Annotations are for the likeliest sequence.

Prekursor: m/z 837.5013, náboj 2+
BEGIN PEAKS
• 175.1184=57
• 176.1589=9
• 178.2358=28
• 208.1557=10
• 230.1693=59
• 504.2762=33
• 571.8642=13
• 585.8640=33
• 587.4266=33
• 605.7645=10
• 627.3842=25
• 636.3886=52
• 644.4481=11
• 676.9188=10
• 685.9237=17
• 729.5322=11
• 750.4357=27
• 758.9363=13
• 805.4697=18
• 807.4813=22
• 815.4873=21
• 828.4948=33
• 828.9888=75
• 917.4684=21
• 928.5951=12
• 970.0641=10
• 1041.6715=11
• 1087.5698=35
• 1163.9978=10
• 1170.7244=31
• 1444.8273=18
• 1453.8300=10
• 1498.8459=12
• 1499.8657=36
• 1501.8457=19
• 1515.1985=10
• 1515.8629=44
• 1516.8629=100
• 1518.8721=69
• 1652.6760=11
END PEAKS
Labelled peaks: 175.1184 (y(1)), 230.1693 (whole tag), 504.2762 (y(4)), 585.8640 (b(7)(2+)), 587.4266 (b(1)), 627.3842 (b(8)-H2O(2+)), 636.3886 (b(8)(2+)), 644.4481 (b(2)), 676.9188 (b(9)-H2O(2+)), 685.9237 (b(9)(2+)), 729.5322 (a(3)), 750.4357 (b(10)(2+)), 828.4948 (p-H2O(2+)), 828.9888 (p-NH3(2+)), 917.4684 (y(8)), 928.5951 (b(5)), 1041.6715 (b(6)), 1087.5698 (y(10)), 1170.7244 (b(7)), 1499.8657 (b(10))
ID: (+229.16)-K(+229.16)GIGNLETVER (0.99)
Mods: a TMT 6/10/11-plex tag on the N-terminus and a TMT 6/10/11-plex tag on K1; Elemental formula: C67[13C]8H130N18[15N]2O22; Calculated mass: 1672.9878 Da; Precursor mass error: +0.2 ppm; Bonds covered: 9 of 10; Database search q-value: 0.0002; Protein match: Sulfotransferase (LOC101091113, A0ABI7XJ22); Observed mass: 1672.988 Da; Order not fixed by the main ion series: G4-N5

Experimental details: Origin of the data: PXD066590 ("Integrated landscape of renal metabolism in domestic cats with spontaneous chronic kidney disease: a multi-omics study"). The sample is from Felis catus. Sample conditions: material: kidney cortex. Proteolytic enzyme: trypsin. Data acquired on Orbitrap Fusion Lumos.